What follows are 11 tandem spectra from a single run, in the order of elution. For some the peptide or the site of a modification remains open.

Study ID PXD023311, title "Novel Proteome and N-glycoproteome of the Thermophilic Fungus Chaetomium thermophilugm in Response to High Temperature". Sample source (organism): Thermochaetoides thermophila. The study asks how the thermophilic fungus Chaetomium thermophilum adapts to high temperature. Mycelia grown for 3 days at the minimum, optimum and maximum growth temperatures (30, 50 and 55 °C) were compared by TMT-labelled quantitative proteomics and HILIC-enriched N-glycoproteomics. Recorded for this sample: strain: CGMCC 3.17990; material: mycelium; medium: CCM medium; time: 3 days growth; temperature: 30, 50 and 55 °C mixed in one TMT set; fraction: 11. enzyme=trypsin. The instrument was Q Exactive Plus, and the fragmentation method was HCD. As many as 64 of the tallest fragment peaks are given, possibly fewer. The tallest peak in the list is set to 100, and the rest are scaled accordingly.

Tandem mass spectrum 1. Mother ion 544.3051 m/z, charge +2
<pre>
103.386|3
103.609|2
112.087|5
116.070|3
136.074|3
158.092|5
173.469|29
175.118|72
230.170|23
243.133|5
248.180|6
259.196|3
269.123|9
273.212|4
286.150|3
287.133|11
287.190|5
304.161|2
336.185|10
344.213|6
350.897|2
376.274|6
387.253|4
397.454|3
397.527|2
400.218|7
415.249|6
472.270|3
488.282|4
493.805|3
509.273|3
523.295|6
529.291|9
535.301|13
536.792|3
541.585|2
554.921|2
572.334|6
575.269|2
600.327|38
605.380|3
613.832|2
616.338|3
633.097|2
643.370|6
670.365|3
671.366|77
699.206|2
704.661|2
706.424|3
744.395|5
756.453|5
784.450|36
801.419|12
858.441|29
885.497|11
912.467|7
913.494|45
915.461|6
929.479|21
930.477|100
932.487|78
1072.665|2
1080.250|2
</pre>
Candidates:
* (tmt)-GGAGGAALER: 0.99
Error: -2.6 ppm
Intensity explained: 54%
Protein: Mitochondrial intermediate peptidase (CTHT_0053100, G0SDV2)
Residues whose order the peaks leave open: none
Ions assigned:
175.118,y1
304.161,y2
488.282,y4
616.338,y6
744.395,y8
801.419,y9
287.190,b1
344.213,b2
415.249,b3
472.270,b4
529.291,b5
600.327,b6
671.366,b7
784.450,b8
913.494,b9
158.092,y1-17
286.150,y2-18
287.133,y2-17
400.218,y3-17
259.196,a1
387.253,a3
572.334,a6
643.370,a7
756.453,a8
885.497,a9
535.301,parent-18(2+)
243.133,int. LE
112.087,Imm-R-17
230.170,tag ion

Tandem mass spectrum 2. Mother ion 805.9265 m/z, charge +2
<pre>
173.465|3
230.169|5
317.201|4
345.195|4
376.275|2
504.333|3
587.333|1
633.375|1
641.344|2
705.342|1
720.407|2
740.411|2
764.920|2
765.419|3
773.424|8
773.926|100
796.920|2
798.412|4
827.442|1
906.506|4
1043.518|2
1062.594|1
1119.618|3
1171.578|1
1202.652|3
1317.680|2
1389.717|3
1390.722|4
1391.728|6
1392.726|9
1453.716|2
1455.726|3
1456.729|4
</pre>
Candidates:
* (tmt)-DM(ox)GGVVSSEQK(tmt): 0.90
Error: -0.2 ppm
Intensity explained: 73%
Protein: Uncharacterized protein (CTHT_0048040, G0SAW6)
Residues whose order the peaks leave open: G4-V5, V6-S7
Ions assigned:
376.275,y1
504.333,y2
633.375,y3
720.407,y4
906.506,y6
1062.594,y8
1119.618,y9
345.195,b1
705.342,b5
1202.652,y10-64
641.344,b5-64
740.411,b6-64
827.442,b7-64
1043.518,b9-64
1171.578,b10-64
317.201,a1
773.926,parent-64(2+)
796.920,parent-18(2+)
230.169,tag ion

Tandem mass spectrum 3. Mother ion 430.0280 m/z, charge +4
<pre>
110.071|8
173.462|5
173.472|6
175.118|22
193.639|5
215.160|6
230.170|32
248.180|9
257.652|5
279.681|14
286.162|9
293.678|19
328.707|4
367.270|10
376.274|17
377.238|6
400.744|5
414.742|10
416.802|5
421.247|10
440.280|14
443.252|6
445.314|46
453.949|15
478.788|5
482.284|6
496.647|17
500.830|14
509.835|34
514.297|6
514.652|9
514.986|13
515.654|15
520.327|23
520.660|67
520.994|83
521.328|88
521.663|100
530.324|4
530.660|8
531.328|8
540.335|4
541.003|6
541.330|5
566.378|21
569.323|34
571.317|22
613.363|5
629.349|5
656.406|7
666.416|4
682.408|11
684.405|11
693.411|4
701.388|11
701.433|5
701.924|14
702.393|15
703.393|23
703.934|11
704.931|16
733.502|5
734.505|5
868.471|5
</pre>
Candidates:
* (tmt)-RAELEGVK(tmt)K(tmt): 0.60
* (tmt)-RAEIEGVK(tmt)K(tmt): 0.35
I/L variants: identical fragment masses.
Ions assigned under the best match:
376.274,y1
367.270,y2(2+)
416.802,y3(2+)
445.314,y4(2+)
509.835,y5(2+)
566.378,y6(2+)
666.416,y8(2+)
193.639,b1(2+)
293.678,b3(2+)
414.742,b5(2+)
443.252,b6(2+)
500.830,y5-18(2+)
440.280,b2-17
569.323,b3-17
682.408,b4-17
868.471,b6-17
230.170,tag ion

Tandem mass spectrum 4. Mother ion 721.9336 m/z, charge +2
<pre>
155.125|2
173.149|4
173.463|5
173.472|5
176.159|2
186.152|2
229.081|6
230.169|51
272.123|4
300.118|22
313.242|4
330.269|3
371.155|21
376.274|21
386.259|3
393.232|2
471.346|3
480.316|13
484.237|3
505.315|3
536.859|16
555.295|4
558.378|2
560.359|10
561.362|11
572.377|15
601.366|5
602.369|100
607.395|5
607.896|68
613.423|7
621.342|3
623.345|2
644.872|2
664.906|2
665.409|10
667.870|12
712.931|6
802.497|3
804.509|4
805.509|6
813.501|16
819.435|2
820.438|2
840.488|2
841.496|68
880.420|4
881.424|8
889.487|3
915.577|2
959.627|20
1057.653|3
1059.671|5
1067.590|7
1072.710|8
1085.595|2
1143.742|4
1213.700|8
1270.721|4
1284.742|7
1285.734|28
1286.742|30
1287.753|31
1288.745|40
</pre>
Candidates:
* (ac)-ADAALK(tmt)PEK(tmt): 0.99
Error: -1.4 ppm
Intensity explained: 63%
Protein: 26S proteasome regulatory subunit rpn5-like protein (CTHT_0014020, G0S1L4)
Residues whose order the peaks leave open: none
Ions assigned:
376.274,y1
505.315,y2
602.369,y3
959.627,y4
480.316,y4(2+)
1072.710,y5
536.859,y5(2+)
1143.742,y6
572.377,y6(2+)
607.896,y7(2+)
665.409,y8(2+)
229.081,b2
300.118,b3
371.155,b4
484.237,b5
841.496,b6
1067.590,b8
272.123,a3
813.501,a6
712.931,parent-18(2+)
471.346,int. LK(tmt)
613.423,int. AALK(tmt)
230.169,tag ion
Probable co-eluting peptide: (tmt)-YLDGSDPSK(tmt)/2 at m/z 720.39, with y3 560.359, b3 621.342, y6 819.435, b6 880.420

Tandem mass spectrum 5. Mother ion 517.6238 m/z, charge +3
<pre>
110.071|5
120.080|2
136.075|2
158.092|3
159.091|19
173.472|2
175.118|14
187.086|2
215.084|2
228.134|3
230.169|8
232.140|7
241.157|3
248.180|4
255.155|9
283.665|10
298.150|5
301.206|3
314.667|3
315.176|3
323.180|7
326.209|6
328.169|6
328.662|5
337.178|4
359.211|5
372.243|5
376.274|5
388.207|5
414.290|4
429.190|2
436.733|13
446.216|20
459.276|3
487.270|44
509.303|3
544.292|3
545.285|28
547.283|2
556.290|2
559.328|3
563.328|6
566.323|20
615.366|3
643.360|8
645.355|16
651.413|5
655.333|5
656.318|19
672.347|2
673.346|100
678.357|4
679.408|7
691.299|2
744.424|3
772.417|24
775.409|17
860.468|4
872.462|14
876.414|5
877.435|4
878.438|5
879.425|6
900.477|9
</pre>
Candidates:
* (tmt)-AAHGIPPDFLQR: 0.99
Error: -4.7 ppm
Intensity explained: 27%
Protein: RuvB-like helicase (CTHT_0006820, G0RYI5)
Residues whose order the peaks leave open: F9-Q11
Ions assigned:
175.118,y1
563.328,y4
678.357,y5
775.409,y6
388.207,y6(2+)
872.462,y7
436.733,y7(2+)
301.206,b1
372.243,b2
509.303,b3
255.155,b3(2+)
566.323,b4
283.665,b4(2+)
679.408,b5
158.092,y1-17
651.413,a5
110.071,Imm-H
120.080,Imm-F
230.169,tag ion

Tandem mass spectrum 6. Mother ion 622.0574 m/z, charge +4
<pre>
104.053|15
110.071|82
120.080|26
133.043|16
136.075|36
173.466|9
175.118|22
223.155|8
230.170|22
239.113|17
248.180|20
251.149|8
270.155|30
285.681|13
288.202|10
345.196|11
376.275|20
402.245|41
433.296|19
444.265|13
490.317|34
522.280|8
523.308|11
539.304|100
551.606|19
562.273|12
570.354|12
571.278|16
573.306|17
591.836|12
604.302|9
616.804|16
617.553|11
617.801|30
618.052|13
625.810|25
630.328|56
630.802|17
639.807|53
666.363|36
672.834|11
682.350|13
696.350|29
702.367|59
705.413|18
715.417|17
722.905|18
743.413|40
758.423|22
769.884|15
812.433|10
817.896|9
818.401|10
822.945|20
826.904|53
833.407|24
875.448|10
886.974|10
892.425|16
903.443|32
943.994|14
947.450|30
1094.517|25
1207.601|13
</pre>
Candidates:
* (tmt)-DVEGLC(cam)HTHLFNMYHNIR: 0.99
Error: +0.5 ppm
Intensity explained: 76%
Protein: Methylenetetrahydrofolate dehydrogenase [NAD(+)] (CTHT_0009210, G0S093)
Residues whose order the peaks leave open: H7-T8
Ions assigned:
175.118,y1
288.202,y2
402.245,y3
539.304,y4
270.155,y4(2+)
702.367,y5
833.407,y6
947.450,y7
1094.517,y8
1207.601,y9
604.302,y9(2+)
672.834,y10(2+)
345.196,b1
444.265,b2
573.306,b3
630.328,b4
743.413,b5
903.443,b6
571.278,b8(2+)
639.807,b9(2+)
696.350,b10(2+)
769.884,b11(2+)
826.904,b12(2+)
551.606,b12(3+)
892.425,b13(2+)
522.280,y4-17
562.273,b8-18(2+)
630.802,b9-18(2+)
817.896,b12-18(2+)
715.417,a5
875.448,a6
617.553,parent-18(4+)
617.801,parent-17(4+)
223.155,int. HL-28
239.113,int. HT
251.149,int. HL
104.053,Imm-M
110.071,Imm-H
120.080,Imm-F
133.043,Imm-C(cam)
136.075,Imm-Y
230.170,tag ion
618.052,parent-17(4+) iso1
818.401,b12-18(2+) iso1

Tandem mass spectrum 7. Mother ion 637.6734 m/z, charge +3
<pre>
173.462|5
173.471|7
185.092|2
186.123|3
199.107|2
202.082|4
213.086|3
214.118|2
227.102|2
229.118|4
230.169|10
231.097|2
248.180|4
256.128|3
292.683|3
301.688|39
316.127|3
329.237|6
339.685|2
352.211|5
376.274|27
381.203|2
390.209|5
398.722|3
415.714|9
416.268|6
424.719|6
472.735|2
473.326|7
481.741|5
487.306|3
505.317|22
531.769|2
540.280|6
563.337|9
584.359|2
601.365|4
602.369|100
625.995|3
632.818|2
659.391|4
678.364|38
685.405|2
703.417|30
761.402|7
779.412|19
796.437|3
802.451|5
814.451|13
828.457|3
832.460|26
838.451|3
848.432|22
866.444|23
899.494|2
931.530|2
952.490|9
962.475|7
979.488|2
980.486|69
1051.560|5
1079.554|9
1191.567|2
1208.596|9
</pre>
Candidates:
* (tmt)-VSFDTSNVETPEK(tmt): 0.99
Error: -2.9 ppm
Intensity explained: 84%
Protein: Nucleoporin NUP145 (NUP145, G0SAK3)
Residues whose order the peaks leave open: none
Ions assigned:
376.274,y1
505.317,y2
602.369,y3
301.688,y3(2+)
703.417,y4
352.211,y4(2+)
832.460,y5
931.530,y6
329.237,b1
416.268,b2
563.337,b3
678.364,b4
779.412,b5
866.444,b6
980.486,b7
1079.554,b8
1208.596,b9
487.306,y2-18
584.359,y3-18
292.683,y3-18(2+)
685.405,y4-18
814.451,y5-18
761.402,b5-18
848.432,b6-18
962.475,b7-18
1191.567,b9-17
838.451,a6
952.490,a7
1051.560,a8
186.123,int. NV-28
199.107,int. TP
202.082,int. SN
213.086,int. ET-18
214.118,int. NV
227.102,int. PE
229.118,int. VE
231.097,int. ET
230.169,tag ion

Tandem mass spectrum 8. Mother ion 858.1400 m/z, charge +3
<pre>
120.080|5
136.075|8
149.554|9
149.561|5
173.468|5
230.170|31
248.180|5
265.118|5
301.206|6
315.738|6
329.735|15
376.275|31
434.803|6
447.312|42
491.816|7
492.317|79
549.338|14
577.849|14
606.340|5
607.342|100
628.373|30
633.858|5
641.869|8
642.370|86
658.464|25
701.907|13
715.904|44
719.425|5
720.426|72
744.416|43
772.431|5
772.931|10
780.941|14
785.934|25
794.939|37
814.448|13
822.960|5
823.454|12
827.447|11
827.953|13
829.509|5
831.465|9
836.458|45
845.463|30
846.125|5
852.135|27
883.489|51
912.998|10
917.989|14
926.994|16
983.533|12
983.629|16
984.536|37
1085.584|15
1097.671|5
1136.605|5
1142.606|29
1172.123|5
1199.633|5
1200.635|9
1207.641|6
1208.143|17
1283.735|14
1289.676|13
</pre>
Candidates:
* (tmt)-AK(tmt)PLDNGEFGTTYLC(cam)AK(tmt): 0.99
Error: +0.2 ppm
Intensity explained: 80%
Protein: Putative thiamin pyrophosphate binding protein (CTHT_0021400, G0S3I7)
Residues whose order the peaks leave open: P3-L4
Ions assigned:
376.275,y1
447.312,y2
607.342,y3
720.426,y4
883.489,y5
984.536,y6
1085.584,y7
1142.606,y8
1289.676,y9
1136.605,y16(2+)
301.206,b1
658.464,b2
329.735,b2(2+)
434.803,b4(2+)
983.629,b5
492.317,b5(2+)
1097.671,b6
549.338,b6(2+)
577.849,b7(2+)
1283.735,b8
642.370,b8(2+)
715.904,b9(2+)
744.416,b10(2+)
794.939,b11(2+)
845.463,b12(2+)
926.994,b13(2+)
983.533,b14(2+)
633.858,b8-17(2+)
785.934,b11-18(2+)
836.458,b12-18(2+)
917.989,b13-18(2+)
852.135,parent-18(3+)
265.118,int. TY
120.080,Imm-F
136.075,Imm-Y
230.170,tag ion

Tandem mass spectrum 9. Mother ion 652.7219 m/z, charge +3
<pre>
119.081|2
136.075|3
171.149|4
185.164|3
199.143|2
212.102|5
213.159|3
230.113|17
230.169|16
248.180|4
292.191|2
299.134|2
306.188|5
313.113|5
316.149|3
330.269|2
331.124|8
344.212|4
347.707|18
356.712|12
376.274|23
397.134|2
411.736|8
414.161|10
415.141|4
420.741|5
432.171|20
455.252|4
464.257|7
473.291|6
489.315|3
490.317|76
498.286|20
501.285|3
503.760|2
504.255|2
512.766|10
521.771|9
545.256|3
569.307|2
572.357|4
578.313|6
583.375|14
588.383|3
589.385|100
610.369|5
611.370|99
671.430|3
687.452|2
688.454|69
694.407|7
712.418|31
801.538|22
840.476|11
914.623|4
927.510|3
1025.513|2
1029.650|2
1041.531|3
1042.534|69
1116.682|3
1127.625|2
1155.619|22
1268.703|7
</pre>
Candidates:
* (tmt)-GGPGITQSDLLVVNK(tmt): 0.99
Error: -0.9 ppm
Intensity explained: 83%
Protein: Urease accessory protein ureG-like protein (CTHT_0002190, G0RZ97)
Residues whose order the peaks leave open: G1-G2, P3-G4
Ions assigned:
376.274,y1
490.317,y2
589.385,y3
688.454,y4
801.538,y5
914.623,y6
1029.650,y7
1116.682,y8
344.212,b2
498.286,b4
611.370,b5
712.418,b6
840.476,b7
927.510,b8
1042.534,b9
1155.619,b10
1268.703,b11
473.291,y2-17
572.357,y3-17
671.430,y4-17
694.407,b6-18
1025.513,b9-17
583.375,a5
1127.625,a10
171.149,int. VV-28
185.164,int. LV-28
199.143,int. VV
212.102,int. GPG
213.159,int. LV
230.113,int. TQ
313.113,int. QSD-18
316.149,int. SDL
331.124,int. QSD
432.171,int. TQSD
230.169,tag ion

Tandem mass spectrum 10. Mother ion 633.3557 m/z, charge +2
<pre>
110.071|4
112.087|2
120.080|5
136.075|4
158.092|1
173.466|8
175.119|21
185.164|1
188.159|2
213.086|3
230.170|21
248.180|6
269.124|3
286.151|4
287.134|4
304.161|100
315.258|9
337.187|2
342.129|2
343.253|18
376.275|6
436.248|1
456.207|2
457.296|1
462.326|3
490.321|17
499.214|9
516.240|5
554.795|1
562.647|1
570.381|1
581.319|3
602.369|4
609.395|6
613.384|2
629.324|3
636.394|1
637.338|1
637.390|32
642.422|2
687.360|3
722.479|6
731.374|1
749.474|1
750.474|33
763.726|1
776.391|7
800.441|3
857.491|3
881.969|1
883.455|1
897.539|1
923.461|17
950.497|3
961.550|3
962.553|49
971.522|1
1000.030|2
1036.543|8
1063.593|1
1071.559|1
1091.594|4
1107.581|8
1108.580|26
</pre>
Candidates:
* (tmt)-LFFLPDER: 0.99
Error: -4.0 ppm
Intensity explained: 75%
Protein: Uncharacterized protein (CTHT_0065700, G0SGB2)
Residues whose order the peaks leave open: P5-D6
Ions assigned:
175.119,y1
304.161,y2
516.240,y4
629.324,y5
776.391,y6
923.461,y7
343.253,b1
490.321,b2
637.390,b3
750.474,b4
962.553,b6
1091.594,b7
158.092,y1-17
286.151,y2-18
287.134,y2-17
499.214,y4-17
315.258,a1
462.326,a2
609.395,a3
722.479,a4
1063.593,a7
213.086,int. PD
342.129,int. PDE
112.087,Imm-R-17
120.080,Imm-F
230.170,tag ion

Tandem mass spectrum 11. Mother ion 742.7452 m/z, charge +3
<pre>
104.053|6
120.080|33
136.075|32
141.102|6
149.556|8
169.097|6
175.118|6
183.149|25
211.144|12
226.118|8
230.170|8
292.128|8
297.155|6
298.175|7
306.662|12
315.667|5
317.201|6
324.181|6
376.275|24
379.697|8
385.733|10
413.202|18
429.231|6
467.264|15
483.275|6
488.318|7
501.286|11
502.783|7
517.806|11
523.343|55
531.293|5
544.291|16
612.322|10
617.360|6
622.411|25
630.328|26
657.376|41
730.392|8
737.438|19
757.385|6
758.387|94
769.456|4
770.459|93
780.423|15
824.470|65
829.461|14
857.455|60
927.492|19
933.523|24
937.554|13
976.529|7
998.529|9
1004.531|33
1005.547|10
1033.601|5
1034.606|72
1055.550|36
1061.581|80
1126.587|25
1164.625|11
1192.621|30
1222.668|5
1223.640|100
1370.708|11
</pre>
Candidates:
* (tmt)-GQELLYAGMPISDVFK(tmt): 0.99
Error: -1.5 ppm
Intensity explained: 53%
Protein: ATP citrate synthase (CTHT_0015950, G0S246)
Residues whose order the peaks leave open: G1-E3
Ions assigned:
376.275,y1
523.343,y2
622.411,y3
737.438,y4
824.470,y5
937.554,y6
1034.606,y7
517.806,y7(2+)
1222.668,y9
544.291,b3
657.376,b4
770.459,b5
933.523,b6
1061.581,b8
1192.621,b9
1164.625,a9
183.149,int. PI-28
211.144,int. PI
292.128,int. YAG
298.175,int. PIS
413.202,int. PISD
104.053,Imm-M
120.080,Imm-F
136.075,Imm-Y
230.170,tag ion